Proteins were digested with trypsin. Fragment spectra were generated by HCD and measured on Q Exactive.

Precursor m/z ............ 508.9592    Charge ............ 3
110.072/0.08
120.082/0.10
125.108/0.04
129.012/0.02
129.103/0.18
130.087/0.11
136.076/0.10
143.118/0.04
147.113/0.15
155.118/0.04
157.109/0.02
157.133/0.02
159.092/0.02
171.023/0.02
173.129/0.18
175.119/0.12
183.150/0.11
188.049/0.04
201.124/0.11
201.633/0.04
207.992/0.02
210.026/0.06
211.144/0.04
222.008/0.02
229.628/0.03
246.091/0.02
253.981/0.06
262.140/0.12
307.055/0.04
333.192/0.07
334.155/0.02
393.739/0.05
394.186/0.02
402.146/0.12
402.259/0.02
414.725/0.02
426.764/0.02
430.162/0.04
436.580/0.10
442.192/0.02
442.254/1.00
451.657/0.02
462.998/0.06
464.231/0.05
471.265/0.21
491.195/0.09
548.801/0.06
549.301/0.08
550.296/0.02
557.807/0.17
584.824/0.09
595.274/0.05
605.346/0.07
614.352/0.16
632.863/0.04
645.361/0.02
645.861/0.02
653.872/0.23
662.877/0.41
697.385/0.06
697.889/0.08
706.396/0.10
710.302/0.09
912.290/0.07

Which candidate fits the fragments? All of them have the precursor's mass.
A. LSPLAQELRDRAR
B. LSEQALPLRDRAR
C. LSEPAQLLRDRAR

Option A. The b and y ions that match come to 9 for A, 7 for B and 7 for C.

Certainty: 0.99
What each peak is: [(175.119, "y1"), (402.259, "y3"), (201.633, "y3++"), (393.739, "y6++"), (557.807, "y9++"), (614.352, "y10++"), (662.877, "y11++"), (442.254, "y11+++"), (706.396, "y12++"), (471.265, "y12+++"), (201.124, "b2"), (157.109, "y1-H2O"), (548.801, "y9-H2O++"), (549.301, "y9-NH3++"), (605.346, "y10-H2O++"), (653.872, "y11-H2O++"), (697.385, "y12-H2O++"), (173.129, "a2"), (697.889, "y12-H2O++ iso1")]